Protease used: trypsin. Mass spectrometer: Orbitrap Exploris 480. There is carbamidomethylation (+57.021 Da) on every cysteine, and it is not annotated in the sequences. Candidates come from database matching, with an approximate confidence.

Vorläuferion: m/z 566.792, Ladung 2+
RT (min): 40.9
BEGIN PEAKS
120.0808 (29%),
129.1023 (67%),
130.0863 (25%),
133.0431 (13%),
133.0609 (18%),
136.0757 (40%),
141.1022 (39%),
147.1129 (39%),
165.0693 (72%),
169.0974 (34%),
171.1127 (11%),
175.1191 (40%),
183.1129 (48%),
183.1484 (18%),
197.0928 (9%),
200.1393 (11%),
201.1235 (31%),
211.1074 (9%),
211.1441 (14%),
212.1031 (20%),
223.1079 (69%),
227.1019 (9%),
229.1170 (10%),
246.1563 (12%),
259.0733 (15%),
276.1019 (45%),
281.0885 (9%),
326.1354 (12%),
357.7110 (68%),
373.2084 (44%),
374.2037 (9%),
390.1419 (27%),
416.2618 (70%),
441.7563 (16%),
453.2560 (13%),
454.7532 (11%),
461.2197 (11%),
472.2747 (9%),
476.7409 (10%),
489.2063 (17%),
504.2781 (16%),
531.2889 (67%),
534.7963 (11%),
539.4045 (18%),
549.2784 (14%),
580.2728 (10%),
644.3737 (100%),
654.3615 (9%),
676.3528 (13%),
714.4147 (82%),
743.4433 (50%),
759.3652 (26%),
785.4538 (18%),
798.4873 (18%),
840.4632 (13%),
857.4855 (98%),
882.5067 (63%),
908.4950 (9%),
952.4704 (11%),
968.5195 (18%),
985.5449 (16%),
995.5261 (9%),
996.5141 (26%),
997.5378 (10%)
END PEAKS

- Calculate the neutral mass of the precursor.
  By the relation M = (m/z − 1.00728) × 2, M is 1131.569 Da.

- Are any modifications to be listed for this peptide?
  Yes, specifically oxidation on M1.

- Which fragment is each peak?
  {"175.1191": "y(1) +R", "246.1563": "y(2) +A", "416.2618": "y(4) +GL", "531.2889": "y(5) +D", "644.3737": "y(6) +I", "743.4433": "y(7) +V", "857.4855": "y(8) +N", "985.5449": "y(9) +Q", "276.1019": "b(2) +M(+15.99)Q", "390.1419": "b(3) +N", "840.4632": "y(8)-NH3", "968.5195": "y(9)-NH3", "212.1031": "b(2)-CH4SO", "259.0733": "b(2)-NH3", "534.7963": "precursor-CH4SO²⁺"}

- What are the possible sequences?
  #1 M(+15.99)QNVIDGLAR (prob. 99%)

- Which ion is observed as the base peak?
  m/z 644.3737, ion y(6), the last 6 residues (IDGLAR), charge 1+.

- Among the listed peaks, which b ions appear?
  b2 and b3.

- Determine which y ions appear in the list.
  y1, y2, y4, y5, y6, y7, y8 and y9.

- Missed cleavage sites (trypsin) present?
  It has none.